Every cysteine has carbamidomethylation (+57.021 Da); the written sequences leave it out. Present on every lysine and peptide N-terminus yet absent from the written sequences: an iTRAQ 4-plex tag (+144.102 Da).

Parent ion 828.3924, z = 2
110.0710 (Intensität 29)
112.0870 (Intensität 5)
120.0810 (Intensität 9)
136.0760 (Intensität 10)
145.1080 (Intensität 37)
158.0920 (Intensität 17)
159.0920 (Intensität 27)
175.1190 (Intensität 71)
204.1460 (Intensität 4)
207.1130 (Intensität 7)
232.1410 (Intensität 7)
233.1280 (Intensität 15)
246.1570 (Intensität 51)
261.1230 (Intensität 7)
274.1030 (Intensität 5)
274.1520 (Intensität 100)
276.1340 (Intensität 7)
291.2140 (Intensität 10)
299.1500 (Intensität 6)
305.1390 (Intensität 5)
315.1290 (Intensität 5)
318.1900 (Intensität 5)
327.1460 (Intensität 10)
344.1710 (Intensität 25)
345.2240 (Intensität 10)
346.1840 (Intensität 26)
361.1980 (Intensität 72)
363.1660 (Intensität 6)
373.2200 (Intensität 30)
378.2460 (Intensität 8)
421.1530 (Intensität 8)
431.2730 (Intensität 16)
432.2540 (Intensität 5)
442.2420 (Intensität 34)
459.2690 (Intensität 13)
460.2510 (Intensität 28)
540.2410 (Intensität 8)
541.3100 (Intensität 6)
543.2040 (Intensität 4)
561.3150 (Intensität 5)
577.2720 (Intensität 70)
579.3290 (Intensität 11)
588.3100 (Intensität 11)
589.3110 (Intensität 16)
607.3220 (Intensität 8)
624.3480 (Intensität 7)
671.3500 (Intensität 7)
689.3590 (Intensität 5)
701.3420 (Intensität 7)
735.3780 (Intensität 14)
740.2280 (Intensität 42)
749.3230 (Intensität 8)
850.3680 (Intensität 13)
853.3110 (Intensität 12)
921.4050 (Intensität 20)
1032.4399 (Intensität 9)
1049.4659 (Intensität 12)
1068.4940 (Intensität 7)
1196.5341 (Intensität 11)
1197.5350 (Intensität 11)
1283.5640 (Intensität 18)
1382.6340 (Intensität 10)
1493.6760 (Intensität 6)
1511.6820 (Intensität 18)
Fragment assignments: immonium R-NH3 = 112.0870, immonium F = 120.0810, tag ion = 145.1080, y1-NH3 = 158.0920, immonium W = 159.0920, y1 = 175.1190, a1 = 246.1570, internal TGD = 274.1030, b1 = 274.1520, internal FQ = 276.1340, y2-NH3 = 344.1710, a2 = 345.2240, y2 = 361.1980, internal SFQ = 363.1660, b2 = 373.2200, a3 = 432.2540, b3-H2O = 442.2420, b3 = 460.2510, y4 = 577.2720, a4 = 579.3290, b4-H2O = 589.3110, b4 = 607.3220, b5 = 735.3780, y6 = 749.3230, y7 = 850.3680, y8 = 921.4050, y9-NH3 = 1032.4399, y9 = 1049.4659, y10 = 1196.5341, y10 isotope = 1197.5350, y11 = 1283.5640, y12 = 1382.6340
Matches:
- EVSFQATGDSEWR | high
Calculated mass: 1654.7709 Da; Precursor error: -0.4 ppm; Bond coverage: 10 of 12; Protein match: Complement component 1 Q subcomponent-binding protein, mitochondrial (C1qbp, O35658); Protein positions: 204-216; Protein's organism: Mus musculus; Neutral mass: 1654.770 Da; Order taken from the database: G8-D9, S10-E11

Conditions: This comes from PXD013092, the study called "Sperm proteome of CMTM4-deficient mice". The sample was sourced from Mus musculus. Conditions of this sample: material: sperm; itraq mix: Cmtm4 knockout and wild type. Proteins were proteolysed with trypsin. Spectra from Q Exactive.